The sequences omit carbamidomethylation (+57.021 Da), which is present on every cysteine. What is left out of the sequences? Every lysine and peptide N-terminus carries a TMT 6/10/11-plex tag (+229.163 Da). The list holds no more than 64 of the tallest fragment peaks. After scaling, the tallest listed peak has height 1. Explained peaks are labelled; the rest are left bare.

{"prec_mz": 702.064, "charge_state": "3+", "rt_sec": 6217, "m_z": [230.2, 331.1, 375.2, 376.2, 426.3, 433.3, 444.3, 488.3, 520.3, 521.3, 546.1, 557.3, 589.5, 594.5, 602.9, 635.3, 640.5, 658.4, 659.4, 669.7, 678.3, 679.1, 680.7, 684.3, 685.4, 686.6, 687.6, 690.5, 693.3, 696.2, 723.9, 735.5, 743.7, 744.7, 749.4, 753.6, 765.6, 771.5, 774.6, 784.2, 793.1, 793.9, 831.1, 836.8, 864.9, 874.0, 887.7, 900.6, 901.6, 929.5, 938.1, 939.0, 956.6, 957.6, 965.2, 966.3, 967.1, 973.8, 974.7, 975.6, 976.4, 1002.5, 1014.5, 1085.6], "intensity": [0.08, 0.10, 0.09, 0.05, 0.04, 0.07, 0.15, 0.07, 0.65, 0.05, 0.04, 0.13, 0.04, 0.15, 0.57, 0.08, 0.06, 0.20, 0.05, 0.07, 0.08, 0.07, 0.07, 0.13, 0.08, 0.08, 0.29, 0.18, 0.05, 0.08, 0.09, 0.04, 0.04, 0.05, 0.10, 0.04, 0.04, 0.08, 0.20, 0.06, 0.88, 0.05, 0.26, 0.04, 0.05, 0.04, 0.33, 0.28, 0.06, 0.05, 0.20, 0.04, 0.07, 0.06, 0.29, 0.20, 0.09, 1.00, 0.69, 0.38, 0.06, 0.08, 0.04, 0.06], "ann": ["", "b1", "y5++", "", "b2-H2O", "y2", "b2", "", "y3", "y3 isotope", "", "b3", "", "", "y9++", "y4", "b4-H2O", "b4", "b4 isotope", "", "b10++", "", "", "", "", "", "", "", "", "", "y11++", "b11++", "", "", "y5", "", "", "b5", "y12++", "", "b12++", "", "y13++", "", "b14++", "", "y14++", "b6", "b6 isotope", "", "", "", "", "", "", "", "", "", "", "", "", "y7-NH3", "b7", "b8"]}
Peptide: TLLTIENANRNDSGK (99%)
Mods: only the fixed ones | Elemental formula: C83[13C]8H156N24[15N]2O30 | Bond coverage: 13 of 14 | From protein: Titin (Ttn, A2ASS6) | Residues: 28029-28043 | Observed mass: 2103.170 Da

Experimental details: Derived from Mus musculus. Enzymatic digestion was performed using trypsin. Mass spectrometer Orbitrap Fusion Lumos, fragmentation CID. Fragment masses are of low resolution, good to about 0.5 m/z.